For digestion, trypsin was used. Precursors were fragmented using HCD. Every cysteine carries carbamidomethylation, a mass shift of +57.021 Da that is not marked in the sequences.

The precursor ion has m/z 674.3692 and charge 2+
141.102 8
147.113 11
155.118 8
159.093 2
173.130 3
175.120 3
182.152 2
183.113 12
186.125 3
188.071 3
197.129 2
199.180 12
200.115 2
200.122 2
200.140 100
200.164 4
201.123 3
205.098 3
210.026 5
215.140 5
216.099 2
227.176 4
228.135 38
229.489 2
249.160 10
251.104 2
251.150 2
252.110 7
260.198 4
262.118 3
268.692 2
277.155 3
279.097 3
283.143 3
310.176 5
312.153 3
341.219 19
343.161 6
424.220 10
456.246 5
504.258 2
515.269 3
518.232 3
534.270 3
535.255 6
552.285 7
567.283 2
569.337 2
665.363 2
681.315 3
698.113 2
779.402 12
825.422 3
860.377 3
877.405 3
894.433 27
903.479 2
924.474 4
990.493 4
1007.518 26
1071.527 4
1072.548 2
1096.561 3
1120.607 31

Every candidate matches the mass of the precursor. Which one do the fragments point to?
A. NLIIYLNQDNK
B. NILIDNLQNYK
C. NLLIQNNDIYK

B, sequence NILIDNLQNYK. b and y ions with a match: 7 for A, 11 for B and 8 for C.

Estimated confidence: near certain, 99%
Ion assignments: 147.11 = y1, 310.18 = y2, 424.22 = y3, 665.36 = y5, 779.40 = y6, 894.43 = y7, 1007.52 = y8, 504.26 = y8²⁺, 1120.61 = y9, 228.14 = b2, 341.22 = b3, 534.27 = y4-H2O, 535.26 = y4-NH3, 877.41 = y7-NH3, 990.49 = y8-NH3, 200.14 = a2, 199.18 = internal IL-CO, 227.18 = internal IL, 343.16 = internal IDN, 456.25 = internal LIDN